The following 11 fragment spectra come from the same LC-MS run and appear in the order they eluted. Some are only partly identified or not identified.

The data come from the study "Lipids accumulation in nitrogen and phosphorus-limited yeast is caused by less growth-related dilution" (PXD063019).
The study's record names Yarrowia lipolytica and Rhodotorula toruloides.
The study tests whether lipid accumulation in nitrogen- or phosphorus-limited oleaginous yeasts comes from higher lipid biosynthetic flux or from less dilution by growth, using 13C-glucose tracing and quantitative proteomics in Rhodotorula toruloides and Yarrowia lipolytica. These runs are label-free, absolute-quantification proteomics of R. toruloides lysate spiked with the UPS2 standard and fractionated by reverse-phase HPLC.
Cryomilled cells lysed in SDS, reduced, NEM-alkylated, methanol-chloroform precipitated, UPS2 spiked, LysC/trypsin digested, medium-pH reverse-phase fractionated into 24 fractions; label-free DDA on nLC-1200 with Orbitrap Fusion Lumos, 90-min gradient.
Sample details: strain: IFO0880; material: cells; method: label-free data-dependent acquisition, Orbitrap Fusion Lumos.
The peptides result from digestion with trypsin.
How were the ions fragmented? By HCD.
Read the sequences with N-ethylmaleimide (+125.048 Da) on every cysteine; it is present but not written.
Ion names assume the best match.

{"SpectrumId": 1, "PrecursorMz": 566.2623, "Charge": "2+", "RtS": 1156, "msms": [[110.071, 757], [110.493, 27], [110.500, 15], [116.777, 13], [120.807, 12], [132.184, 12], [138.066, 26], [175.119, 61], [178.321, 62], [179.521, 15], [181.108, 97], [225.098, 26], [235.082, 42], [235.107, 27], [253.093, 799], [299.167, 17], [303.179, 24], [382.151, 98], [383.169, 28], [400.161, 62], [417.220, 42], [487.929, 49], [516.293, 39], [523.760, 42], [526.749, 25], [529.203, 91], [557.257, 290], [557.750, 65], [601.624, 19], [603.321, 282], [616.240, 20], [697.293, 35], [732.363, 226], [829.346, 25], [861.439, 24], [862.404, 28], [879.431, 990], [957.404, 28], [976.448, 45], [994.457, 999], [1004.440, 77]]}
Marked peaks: H immonium at 110.071 | y1 at 175.119 | a2 at 225.098 | b2-H2O at 235.082 | b2 at 253.093 | y2 at 303.179 | b3-H2O at 382.151 | b3 at 400.161 | y3 at 417.220 | y4 at 516.293 | b4 at 529.203 | parent-H2O 2+ at 557.257 | parent-NH3 2+ at 557.750 | y5 at 603.321 | b5 at 616.240 | b6-H2O at 697.293 | y6 at 732.363 | b7 at 829.346 | y7-NH3 at 862.404 | y7 at 879.431 | b8 at 957.404 | y8-H2O at 976.448 | y8 at 994.457
Leading candidate: HDFESVNQR
Confidence in the match: 99%

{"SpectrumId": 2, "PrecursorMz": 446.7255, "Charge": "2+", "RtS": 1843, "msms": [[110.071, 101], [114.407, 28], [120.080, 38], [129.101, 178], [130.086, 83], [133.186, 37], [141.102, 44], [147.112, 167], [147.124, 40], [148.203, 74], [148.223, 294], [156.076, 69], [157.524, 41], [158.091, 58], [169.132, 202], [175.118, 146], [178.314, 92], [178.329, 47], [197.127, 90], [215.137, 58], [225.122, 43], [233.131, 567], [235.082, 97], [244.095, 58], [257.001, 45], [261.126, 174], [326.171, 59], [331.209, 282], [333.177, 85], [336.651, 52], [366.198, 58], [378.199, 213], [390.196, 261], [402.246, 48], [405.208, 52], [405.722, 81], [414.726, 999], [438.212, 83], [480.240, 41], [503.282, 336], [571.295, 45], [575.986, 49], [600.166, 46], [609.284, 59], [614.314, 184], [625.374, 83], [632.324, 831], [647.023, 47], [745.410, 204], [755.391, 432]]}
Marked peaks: y1-H2O at 129.101 | y1-NH3 at 130.086 | y1 at 147.112 | b2-CH4SO at 197.127 | a2 at 233.131 | b2 at 261.126 | b3-CH4SO at 326.171 | y3 at 333.177 | y4 at 390.196 | parent-CH4SO 2+ at 414.726 | parent-NH3 2+ at 438.212 | y5 at 503.282 | y6-H2O at 614.314 | y6 at 632.324 | y7 at 745.410
Leading candidate: M[+15.9949]LELGGEK
Confidence in the match: 99%

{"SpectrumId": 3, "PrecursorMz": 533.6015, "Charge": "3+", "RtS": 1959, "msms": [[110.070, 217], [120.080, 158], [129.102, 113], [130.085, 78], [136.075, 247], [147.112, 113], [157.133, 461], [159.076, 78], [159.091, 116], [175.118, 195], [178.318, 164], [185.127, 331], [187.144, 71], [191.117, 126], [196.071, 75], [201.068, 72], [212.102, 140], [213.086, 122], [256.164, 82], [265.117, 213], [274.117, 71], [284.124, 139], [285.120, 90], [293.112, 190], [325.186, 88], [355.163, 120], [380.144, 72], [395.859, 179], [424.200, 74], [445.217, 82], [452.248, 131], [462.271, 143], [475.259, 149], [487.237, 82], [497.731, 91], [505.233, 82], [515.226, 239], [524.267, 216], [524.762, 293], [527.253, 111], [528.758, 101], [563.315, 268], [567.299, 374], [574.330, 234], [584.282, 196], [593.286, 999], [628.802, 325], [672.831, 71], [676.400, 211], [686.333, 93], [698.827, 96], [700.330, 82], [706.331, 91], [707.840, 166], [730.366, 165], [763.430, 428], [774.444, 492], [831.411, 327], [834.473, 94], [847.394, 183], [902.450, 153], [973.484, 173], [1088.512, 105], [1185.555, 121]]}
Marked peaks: H immonium at 110.070 | Y immonium at 136.075 | a2 at 157.133 | internal AS at 159.076 | y1 at 175.118 | b2 at 185.127 | internal PD at 213.086 | b3 at 256.164 | internal TY at 265.117 | internal APD at 284.124 | b4-H2O at 325.186 | internal APDA at 355.163 | y9 2+ at 487.237 | y5 at 567.299 | y11-H2O 2+ at 584.282 | y11 2+ at 593.286 | y12 2+ at 628.802 | y14-H2O 2+ at 698.827 | y14 2+ at 707.840 | y6 at 730.366 | y7 at 831.411 | y8 at 902.450 | y9 at 973.484 | y10 at 1088.512 | y11 at 1185.555
Leading candidate: ALASAPDAATYPHSAR
Confidence in the match: 99%

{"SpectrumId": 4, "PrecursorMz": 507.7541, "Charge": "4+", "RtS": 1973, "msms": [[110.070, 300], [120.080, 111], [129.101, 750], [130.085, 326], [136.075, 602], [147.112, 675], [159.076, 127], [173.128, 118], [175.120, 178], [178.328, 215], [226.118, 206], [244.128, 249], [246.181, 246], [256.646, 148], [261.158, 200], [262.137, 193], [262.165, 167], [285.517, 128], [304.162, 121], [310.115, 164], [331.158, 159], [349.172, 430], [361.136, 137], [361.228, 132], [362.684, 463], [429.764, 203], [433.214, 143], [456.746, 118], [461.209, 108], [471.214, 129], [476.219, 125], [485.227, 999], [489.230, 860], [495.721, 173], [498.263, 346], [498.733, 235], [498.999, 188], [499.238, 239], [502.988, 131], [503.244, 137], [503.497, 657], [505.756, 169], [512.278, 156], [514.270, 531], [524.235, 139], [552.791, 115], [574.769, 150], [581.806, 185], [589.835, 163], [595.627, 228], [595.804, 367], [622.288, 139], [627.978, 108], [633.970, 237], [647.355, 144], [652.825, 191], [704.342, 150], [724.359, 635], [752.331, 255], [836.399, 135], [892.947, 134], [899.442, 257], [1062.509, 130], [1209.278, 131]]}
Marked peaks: H immonium at 110.070 | y1-H2O at 129.101 | y1-NH3 at 130.085 | Y immonium at 136.075 | y1 at 147.112 | b2-H2O at 226.118 | b2 at 244.128 | y4 2+ at 256.646 | y6 2+ at 362.684 | parent-H2O 4+ at 503.244 | parent-NH3 4+ at 503.497 | b10-NH3 2+ at 505.756 | y4 at 512.278 | b10 2+ at 514.270 | y16 3+ at 595.627 | b11 2+ at 595.804 | b17 3+ at 627.978 | y17 3+ at 633.970 | b12 2+ at 652.825 | y6 at 724.359 | y15 2+ at 836.399 | y16 2+ at 892.947
Leading candidate: KDLSRPMAAGYNPDHVEK
Confidence in the match: 90%

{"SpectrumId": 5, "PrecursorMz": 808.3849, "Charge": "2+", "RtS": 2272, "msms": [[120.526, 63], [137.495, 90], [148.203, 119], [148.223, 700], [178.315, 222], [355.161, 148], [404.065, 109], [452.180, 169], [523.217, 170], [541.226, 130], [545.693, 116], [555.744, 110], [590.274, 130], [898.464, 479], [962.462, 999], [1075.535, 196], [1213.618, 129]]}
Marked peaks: internal PGEA at 355.161 | b5-H2O at 452.180 | b6-H2O at 523.217 | b6 at 541.226 | y9-CH4SO at 898.464 | y9 at 962.462 | y10 at 1075.535
Leading candidate: EGPGEAIPVQDM[+15.9949]TGAK
Confidence in the match: 60%

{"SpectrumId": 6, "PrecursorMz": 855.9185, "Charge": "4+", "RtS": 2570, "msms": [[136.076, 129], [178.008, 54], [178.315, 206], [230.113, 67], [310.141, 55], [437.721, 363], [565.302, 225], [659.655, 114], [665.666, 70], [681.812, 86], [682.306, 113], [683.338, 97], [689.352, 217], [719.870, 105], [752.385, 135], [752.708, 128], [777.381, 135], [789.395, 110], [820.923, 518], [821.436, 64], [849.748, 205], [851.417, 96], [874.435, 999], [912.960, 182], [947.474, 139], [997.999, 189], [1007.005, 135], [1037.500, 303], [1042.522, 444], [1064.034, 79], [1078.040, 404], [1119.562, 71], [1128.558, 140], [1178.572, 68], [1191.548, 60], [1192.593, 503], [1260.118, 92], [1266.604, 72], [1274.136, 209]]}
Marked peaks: Y immonium at 136.076 | internal TQ at 230.113 | internal PPD at 310.141 | y8 2+ at 437.721 | y5 at 565.302 | b13 2+ at 719.870 | b22 3+ at 752.708 | y7 at 777.381 | b15 2+ at 820.923 | b24 3+ at 849.748 | parent-H2O 4+ at 851.417 | y8 at 874.435 | b17 2+ at 912.960 | b18-H2O 2+ at 947.474 | b19-H2O 2+ at 997.999 | b19 2+ at 1007.005 | y9 at 1037.500 | b20 2+ at 1042.522 | b21 2+ at 1078.040 | b22-H2O 2+ at 1119.562 | b22 2+ at 1128.558 | b23 2+ at 1192.593 | y11 at 1266.604 | b24 2+ at 1274.136
Leading candidate: TLDRPTTPTRPSDTTPSSTAATQYPPDPYSAK
Confidence in the match: 90%

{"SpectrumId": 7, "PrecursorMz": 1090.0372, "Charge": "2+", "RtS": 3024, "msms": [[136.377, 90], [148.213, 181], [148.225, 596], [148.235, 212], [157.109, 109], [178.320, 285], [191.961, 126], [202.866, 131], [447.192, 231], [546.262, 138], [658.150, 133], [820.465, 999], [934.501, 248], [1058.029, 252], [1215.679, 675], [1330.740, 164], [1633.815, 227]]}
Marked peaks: b4 at 447.192 | b5 at 546.262 | y8 at 820.465 | y9 at 934.501 | y12 at 1215.679 | y16 at 1633.815
Leading candidate: LAM[+15.9949]DVTSDDPALNPPHTLGAK
Confidence in the match: 90%

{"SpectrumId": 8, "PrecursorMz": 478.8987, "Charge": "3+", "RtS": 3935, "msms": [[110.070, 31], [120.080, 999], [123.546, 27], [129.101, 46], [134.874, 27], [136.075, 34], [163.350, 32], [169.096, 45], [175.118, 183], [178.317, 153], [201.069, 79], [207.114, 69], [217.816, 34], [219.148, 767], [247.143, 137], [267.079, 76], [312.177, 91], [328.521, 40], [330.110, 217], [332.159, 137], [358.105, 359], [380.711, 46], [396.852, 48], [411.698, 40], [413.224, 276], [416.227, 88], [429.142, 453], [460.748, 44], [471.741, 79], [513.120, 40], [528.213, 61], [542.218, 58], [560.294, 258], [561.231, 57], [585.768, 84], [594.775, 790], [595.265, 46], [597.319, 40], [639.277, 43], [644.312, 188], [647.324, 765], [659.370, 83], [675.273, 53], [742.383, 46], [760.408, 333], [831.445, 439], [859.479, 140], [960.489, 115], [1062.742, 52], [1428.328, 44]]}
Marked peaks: H immonium at 110.070 | F immonium at 120.080 | y1 at 175.118 | y3 2+ at 207.114 | a2 at 219.148 | b2 at 247.143 | y2 at 312.177 | internal CE-CO at 330.110 | internal CE at 358.105 | y6 2+ at 380.711 | y9 3+ at 396.852 | y3 at 413.224 | y7 2+ at 416.227 | internal CEA at 429.142 | y8-H2O 2+ at 471.741 | internal VCEA at 528.213 | y4 at 560.294 | y9-H2O 2+ at 585.768 | y9 2+ at 594.775 | y10 2+ at 644.312 | y5 at 647.324 | b5 at 675.273 | y6 at 760.408 | y7 at 831.445 | y8 at 960.489
Leading candidate: FVCEALSFTHR
Confidence in the match: 99%

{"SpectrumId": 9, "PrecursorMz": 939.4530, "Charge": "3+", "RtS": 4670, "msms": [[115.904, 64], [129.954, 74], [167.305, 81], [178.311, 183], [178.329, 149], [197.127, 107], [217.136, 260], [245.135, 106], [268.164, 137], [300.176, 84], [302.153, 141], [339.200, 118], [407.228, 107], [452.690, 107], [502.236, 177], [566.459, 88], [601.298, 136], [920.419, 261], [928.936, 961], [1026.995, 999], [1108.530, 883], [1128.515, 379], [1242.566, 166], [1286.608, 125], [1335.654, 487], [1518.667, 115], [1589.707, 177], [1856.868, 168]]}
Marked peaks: internal PV at 197.127 | a2 at 217.136 | b2 at 245.135 | internal VPA at 268.164 | b3 at 302.153 | internal PAVA at 339.200 | b5 at 502.236 | b6 at 601.298 | y16-NH3 2+ at 920.419 | y16 2+ at 928.936 | y18 2+ at 1026.995 | y19 2+ at 1108.530 | y9 at 1128.515 | y10 at 1242.566 | y23 2+ at 1286.608 | y12 at 1518.667 | y13 at 1589.707 | y16 at 1856.868
Leading candidate: MLGAEVYPVPAVAFENPENYNHQAR
Confidence in the match: 90%

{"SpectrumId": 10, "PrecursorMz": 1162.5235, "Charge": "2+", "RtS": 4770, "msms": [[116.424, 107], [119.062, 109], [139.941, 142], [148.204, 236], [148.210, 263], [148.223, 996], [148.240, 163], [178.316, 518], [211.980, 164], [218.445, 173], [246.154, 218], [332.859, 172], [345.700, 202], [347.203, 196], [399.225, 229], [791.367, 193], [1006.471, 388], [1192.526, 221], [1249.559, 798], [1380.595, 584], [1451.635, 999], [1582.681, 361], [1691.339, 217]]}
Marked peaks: y2 at 246.154 | y3 at 347.203 | y6 at 791.367 | y9 at 1192.526 | y10 at 1249.559 | y11 at 1380.595 | y12 at 1451.635 | y13 at 1582.681
Leading candidate: LQGDLNTMAMGWTNEEWTAR
Confidence in the match: 90%

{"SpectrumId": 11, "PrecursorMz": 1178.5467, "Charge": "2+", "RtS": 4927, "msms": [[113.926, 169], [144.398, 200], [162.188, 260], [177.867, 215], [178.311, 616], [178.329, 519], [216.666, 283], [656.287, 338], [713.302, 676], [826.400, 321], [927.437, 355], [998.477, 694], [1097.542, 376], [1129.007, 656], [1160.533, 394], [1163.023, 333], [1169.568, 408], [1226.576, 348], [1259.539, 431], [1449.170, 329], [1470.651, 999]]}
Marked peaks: y6 at 656.287 | y7 at 713.302 | y8 at 826.400 | y9 at 927.437 | y10 at 998.477 | y11 at 1097.542 | y20 2+ at 1129.007 | y12 at 1226.576 | b10 at 1259.539 | y14 at 1470.651
Leading candidate: VPYYSYIDEEVATLGGSDSYK
Confidence in the match: 90%